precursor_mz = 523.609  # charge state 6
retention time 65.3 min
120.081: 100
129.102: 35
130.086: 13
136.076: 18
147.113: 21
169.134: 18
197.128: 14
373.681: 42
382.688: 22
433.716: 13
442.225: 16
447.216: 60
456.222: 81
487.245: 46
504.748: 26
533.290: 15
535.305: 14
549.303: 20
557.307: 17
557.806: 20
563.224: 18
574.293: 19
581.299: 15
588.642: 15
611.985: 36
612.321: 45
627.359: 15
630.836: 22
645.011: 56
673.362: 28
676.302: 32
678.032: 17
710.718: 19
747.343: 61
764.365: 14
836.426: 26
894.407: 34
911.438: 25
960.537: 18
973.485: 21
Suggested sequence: QGGAEHLAFPPVVAGGPRATHIHYVANNQK
Assignment confidence: 90%
PTMs: none; Chemical formula: C140H214N44O39; Theoretical neutral mass: 3135.6115 Da; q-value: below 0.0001; Measured neutral mass: 3135.610 Da; Order not fixed by the main ion series: Q1-A8, A14-A19, H21-I22, A26-Q29
Interpreted peaks: 120.08 -> imm(F), 129.10 -> y1-H2O, 130.09 -> y1-NH3, 136.08 -> imm(Y), 147.11 -> y1, 169.13 -> int(PV-CO), 197.13 -> int(PV), 373.68 -> b8-H2O²⁺, 382.69 -> b8²⁺, 442.23 -> y11³⁺, 447.22 -> b9-H2O²⁺, 456.22 -> b9²⁺, 487.25 -> y8²⁺, 504.75 -> b10²⁺, 563.22 -> b6-NH3, 574.29 -> y5, 611.99 -> y17³⁺, 612.32 -> y10²⁺, 645.01 -> y18³⁺, 673.36 -> y6, 676.30 -> b7-NH3, 678.03 -> y19³⁺, 747.34 -> b8-NH3, 764.37 -> b8, 836.43 -> y7, 894.41 -> b9-NH3, 911.44 -> b9, 973.49 -> y8

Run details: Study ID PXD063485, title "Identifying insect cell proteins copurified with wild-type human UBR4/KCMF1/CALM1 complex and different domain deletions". Source species: Trichoplusia ni. Experimental condition: strain: High Five cells; material: purified recombinant human UBR4/KCMF1/CALM1 complex with copurified insect proteins; extract: HisTrap affinity and size-exclusion purification. The digesting enzyme was trypsin. Instrument: Orbitrap Exploris 480, HCD.